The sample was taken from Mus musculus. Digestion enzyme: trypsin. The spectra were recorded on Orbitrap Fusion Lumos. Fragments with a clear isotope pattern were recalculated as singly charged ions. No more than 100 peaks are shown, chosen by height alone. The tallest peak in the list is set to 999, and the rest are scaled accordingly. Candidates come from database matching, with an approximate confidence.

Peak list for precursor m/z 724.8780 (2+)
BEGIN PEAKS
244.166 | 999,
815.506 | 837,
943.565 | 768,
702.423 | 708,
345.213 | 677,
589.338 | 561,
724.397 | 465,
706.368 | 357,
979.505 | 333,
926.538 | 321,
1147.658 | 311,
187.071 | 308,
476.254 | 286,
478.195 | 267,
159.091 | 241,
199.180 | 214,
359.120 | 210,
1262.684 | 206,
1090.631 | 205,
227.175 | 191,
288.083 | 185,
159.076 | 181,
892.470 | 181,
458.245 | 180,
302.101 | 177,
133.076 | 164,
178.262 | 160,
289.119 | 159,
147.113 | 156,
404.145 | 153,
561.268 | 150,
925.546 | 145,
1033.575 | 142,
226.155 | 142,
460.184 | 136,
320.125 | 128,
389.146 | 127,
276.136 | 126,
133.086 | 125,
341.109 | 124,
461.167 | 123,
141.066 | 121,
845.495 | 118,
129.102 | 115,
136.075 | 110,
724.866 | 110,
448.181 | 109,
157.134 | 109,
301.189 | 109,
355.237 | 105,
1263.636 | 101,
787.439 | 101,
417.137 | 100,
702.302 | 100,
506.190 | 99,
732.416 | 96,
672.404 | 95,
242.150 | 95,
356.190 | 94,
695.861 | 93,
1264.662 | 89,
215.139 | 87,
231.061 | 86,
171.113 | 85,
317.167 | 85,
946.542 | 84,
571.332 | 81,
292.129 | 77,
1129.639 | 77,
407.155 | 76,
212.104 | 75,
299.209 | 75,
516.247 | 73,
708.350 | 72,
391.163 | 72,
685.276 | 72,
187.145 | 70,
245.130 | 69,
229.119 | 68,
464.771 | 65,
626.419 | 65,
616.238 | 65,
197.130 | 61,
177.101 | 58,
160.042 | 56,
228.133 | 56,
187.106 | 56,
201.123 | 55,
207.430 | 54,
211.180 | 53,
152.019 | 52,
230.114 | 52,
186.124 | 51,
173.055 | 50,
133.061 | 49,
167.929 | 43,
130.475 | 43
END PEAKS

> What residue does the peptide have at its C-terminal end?
Lysine [K].

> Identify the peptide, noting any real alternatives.
* ADDGFQLLLMTPK, near certain

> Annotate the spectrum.
129.102: y1-H2O; 147.113: y1; 159.076: a2; 173.055: int. DG; 187.071: b2; 199.180: int. LL-CO; 226.155: y2-H2O; 227.175: int. LL; 231.061: int. DD; 242.150: int. QL; 244.166: y2; 245.130: int. LM; 276.136: int. FQ; 288.083: int. DDG; 302.101: b3; 320.125: int. DGF; 341.109: b4-H2O; 345.213: y3; 355.237: int. QLL; 359.120: b4; 448.181: int. DGFQ; 458.245: y4-H2O; 476.254: y4; 478.195: a5; 506.190: b5; 571.332: y5-H2O; 589.338: y5; 616.238: b6-H2O; 702.423: y6; 815.506: y7; 925.546: y8-H2O; 926.538: y8-NH3; 943.565: y8; 1090.631: y9; 1129.639: y10-H2O; 1147.658: y10; 1262.684: y11

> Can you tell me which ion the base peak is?
m/z 244.166 represents y2, namely the last 2 residues (PK), charge 1+.

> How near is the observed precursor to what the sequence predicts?
Against the calculated m/z of 724.8763, the error is +2.3 ppm.

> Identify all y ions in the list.
y1, y2, y3, y4, y5, y6, y7, y8, y9, y10 and y11.

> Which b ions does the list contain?
b2, b3, b4 and b5.